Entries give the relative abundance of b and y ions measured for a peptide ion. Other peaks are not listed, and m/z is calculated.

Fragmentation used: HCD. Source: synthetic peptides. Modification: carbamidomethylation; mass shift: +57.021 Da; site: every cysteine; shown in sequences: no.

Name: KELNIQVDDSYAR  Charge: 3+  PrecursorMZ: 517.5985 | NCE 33
175.119 262 y1+
205.113 7 y3++
243.140 66 b4++
246.156 182 y2+
248.629 17 y4++
258.145 67 b2+
299.682 88 b5++
306.143 8 y5++
363.656 6 y6++
363.711 44 b6++
371.229 199 b3+
409.219 246 y3+
413.190 11 y7++
413.245 9 b7++
477.220 3 y8++
485.272 736 b4+
496.251 777 y4+
598.356 521 b5+
611.278 659 y5+
726.305 999 y6+
726.414 168 b6+
825.374 668 y7+
940.510 6 b8+
953.432 48 y8+
1055.537 6 b9+

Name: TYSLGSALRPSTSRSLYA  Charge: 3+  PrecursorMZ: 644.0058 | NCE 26
253.118 5 y2+
265.118 241 b2+
352.150 94 b3+
465.234 7 b4+
475.259 6 b9++
491.254 3 y9++
522.256 4 b5+
569.304 14 y10++
625.846 28 y11++
661.365 36 y12++
696.367 3 y6+
704.881 80 y13++
733.392 443 y14++
789.934 184 y15++
797.415 1 y7+
833.450 999 y16++
839.450 4 b16++
914.981 24 y17++
920.981 4 b17++
981.500 14 y9+

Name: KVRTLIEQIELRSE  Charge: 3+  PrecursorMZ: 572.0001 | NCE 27
148.060 83 y1+
235.092 48 y2+
299.705 34 b5++
317.164 13 y5++
356.247 216 b6++
373.706 125 y6++
384.272 22 b3+
391.194 131 y3+
420.769 369 b7++
437.735 53 y7++
484.798 798 b8++
502.256 26 y8++
504.278 432 y4+
541.340 390 b9++
598.404 88 b5+
605.861 145 b10++
633.320 999 y5+
662.403 32 b11++
711.488 201 b6+
740.454 49 b12++
743.915 72 y12++
746.404 574 y6+
793.449 101 y13++
840.530 206 b7+
874.463 226 y7+
968.589 164 b8+
1003.505 96 y8+
1081.673 22 b9+

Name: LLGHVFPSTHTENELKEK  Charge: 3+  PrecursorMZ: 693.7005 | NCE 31
147.113 644 y1+
421.256 510 b4+
517.334 127 y4+
520.324 523 b5+
564.288 457 y9++
667.393 165 b6+
706.854 999 y12++
760.420 145 y6+
780.389 947 y13++
781.884 367 b14++
829.923 579 y14++
926.963 335 y16++
990.510 594 y8+

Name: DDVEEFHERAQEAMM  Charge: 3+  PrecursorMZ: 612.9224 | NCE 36
150.058 999 y1+
231.061 283 b2+
281.099 154 y2+
330.130 137 b3+
459.172 92 b4+
551.742 20 y9++
579.247 134 b9++
588.215 62 b5+
614.765 144 b10++
678.794 260 b11++
743.316 669 b12++
778.834 448 b13++
803.853 25 y13++
844.354 37 b14++
1102.477 20 y9+
1228.523 35 b10+

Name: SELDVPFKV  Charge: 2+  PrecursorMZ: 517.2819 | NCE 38
118.086 24 y1+
217.082 999 b2+
245.655 9 y4++
246.181 754 y2+
295.189 3 y5++
330.166 66 b3+
393.250 160 y3+
445.193 101 b4+
490.302 822 y4+
589.371 164 y5+
641.314 2 b6+
704.398 65 y6+
817.482 76 y7+
946.524 4 y8+

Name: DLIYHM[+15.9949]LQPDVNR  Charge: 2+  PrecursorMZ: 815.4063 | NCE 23
175.119 62 y1+
229.118 213 b2+
289.162 85 y2+
342.202 331 b3+
388.230 340 y3+
503.257 32 y4+
505.266 71 b4+
563.277 500 y9++
564.281 30 b9++
600.310 999 y5+
642.325 282 b5+
644.809 799 y10++
701.351 314 y11++
728.369 285 y6+
757.893 337 y12++
789.360 227 b6+
841.453 343 y7+
902.444 189 b7+
988.488 333 y8+
1030.503 559 b8+
1125.547 285 y9+
1242.582 153 b10+
1288.610 171 y10+
1341.651 51 b11+
1401.694 22 y11+

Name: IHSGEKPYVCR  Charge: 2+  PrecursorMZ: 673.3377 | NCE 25
175.119 73 y1+
251.150 723 b2+
338.182 201 b3+
524.246 165 b5+
548.266 340 y9++
616.796 799 y10++
652.341 204 b6+
694.334 401 y5+
822.429 212 y6+
951.472 34 y7+
1008.493 269 y8+
1011.526 34 b9+
1095.525 999 y9+

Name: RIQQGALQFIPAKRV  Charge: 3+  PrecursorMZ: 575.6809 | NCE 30
118.086 17 y1+
263.658 9 b4++
274.187 9 y2+
285.690 226 y5++
292.169 49 b5++
327.688 88 b6++
342.232 34 y6++
384.230 117 b7++
398.251 22 b3+
402.282 14 y3+
415.766 13 y7++
448.259 120 b8++
473.319 29 y4+
479.795 20 y8++
521.793 169 b9++
526.310 21 b4+
536.337 25 y9++
570.372 999 y5+
578.335 11 b10++
583.331 58 b5+
654.368 282 b6+
683.456 102 y6+
767.452 162 b7+
830.525 180 y7+
895.511 234 b8+
958.583 58 y8+
1042.579 201 b9+
1071.667 8 y9+
1155.663 42 b10+

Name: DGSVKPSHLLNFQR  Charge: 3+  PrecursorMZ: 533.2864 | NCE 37
173.056 156 b2+
175.119 178 y1+
260.088 203 b3+
303.178 59 y2+
359.156 14 b4+
404.701 212 b8++
450.246 235 y3+
461.243 62 b9++
464.262 154 y7++
487.251 11 b5+
507.778 68 y8++
556.304 227 y9++
564.289 643 y4+
574.807 12 b11++
620.352 150 y10++
671.336 149 b7+
677.373 999 y5+
790.457 516 y6+
808.395 260 b8+
927.516 75 y7+
1014.548 102 y8+
1111.601 183 y9+